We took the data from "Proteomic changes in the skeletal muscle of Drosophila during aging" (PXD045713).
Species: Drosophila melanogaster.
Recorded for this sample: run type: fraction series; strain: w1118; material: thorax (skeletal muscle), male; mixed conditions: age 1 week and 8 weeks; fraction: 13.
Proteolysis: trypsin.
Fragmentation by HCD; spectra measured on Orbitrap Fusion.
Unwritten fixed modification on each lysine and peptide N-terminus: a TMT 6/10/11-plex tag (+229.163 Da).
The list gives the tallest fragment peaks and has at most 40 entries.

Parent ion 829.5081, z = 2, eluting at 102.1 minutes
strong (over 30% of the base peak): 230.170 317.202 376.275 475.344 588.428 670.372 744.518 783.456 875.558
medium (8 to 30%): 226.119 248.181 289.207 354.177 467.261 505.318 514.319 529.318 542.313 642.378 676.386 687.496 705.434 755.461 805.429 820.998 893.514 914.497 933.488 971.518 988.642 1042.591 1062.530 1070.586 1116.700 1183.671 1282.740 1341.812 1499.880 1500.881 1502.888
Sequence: SPQQIMGVLVK [99%]
Calculated monoisotopic mass: 1657.0002 Da; Error: +0.8 ppm; Matched intensity: 83%; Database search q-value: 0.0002
Ions assigned: 230.17 is cleaved tag, 376.28 is y1, 317.20 is b1, 875.56 is y6, 670.37 is b4, 588.43 is y3, 744.52 is y5, 475.34 is y2, 783.46 is b5, 354.18 is internal-PQQ, 1070.59 is b8, 971.52 is b7, 289.21 is a1, 1341.81 is y10, 988.64 is y7, 1183.67 is b9, 914.50 is b6, 226.12 is internal-PQ, 542.31 is b3, 642.38 is a4, 467.26 is internal-PQQI, 755.46 is a5, 1116.70 is y8, 687.50 is y4, 1042.59 is a8, 1282.74 is b10, 821.00 is precursor-NH3++, 514.32 is a3